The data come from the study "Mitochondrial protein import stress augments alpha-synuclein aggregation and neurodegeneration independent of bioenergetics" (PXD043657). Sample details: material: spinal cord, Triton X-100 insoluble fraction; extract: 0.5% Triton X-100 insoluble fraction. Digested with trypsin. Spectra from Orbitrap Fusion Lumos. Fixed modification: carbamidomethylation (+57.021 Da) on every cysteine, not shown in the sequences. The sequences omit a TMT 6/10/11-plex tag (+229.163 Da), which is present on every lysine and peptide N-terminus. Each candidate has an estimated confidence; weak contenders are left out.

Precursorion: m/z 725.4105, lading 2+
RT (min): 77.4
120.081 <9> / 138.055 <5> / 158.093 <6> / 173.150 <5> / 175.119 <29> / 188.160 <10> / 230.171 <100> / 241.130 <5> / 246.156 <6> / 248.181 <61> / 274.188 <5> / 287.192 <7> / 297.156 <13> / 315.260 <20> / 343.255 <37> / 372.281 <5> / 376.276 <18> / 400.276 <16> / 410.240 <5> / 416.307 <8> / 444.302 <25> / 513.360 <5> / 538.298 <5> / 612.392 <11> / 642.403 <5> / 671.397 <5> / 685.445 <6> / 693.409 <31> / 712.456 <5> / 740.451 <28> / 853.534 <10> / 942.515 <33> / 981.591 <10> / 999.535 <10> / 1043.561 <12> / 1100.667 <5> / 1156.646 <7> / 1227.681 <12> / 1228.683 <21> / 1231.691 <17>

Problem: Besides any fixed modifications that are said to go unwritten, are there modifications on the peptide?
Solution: Yes, this peptide carries oxidation on M9.

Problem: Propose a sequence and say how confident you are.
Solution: LTPAQLQFM[+15.9949]R, probability 99%

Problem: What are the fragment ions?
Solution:
* 120.081 = immonium F
* 158.093 = y1-NH3+
* 175.119 = y1+
* 230.171 = tag ion
* 297.156 = int(PAQ)
* 315.260 = a1+
* 343.255 = b1+
* 410.240 = int(PAQL)
* 416.307 = a2+
* 444.302 = b2+
* 513.360 = a3+
* 538.298 = int(PAQLQ)
* 612.392 = b4+
* 693.409 = precursor-CH4SO++
* 712.456 = a5+
* 740.451 = b5+
* 853.534 = b6+
* 942.515 = y8-CH4SO+
* 981.591 = b7+
* 1043.561 = y9-CH4SO+

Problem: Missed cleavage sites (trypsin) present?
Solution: Zero missed sites.

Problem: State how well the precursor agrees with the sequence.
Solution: By calculation the m/z is 725.4079, which means an error of +3.6 ppm.

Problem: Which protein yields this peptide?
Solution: Cytochrome c oxidase assembly factor 3 homolog, mitochondrial (Coa3, Q9D2R6), residues 30 to 39.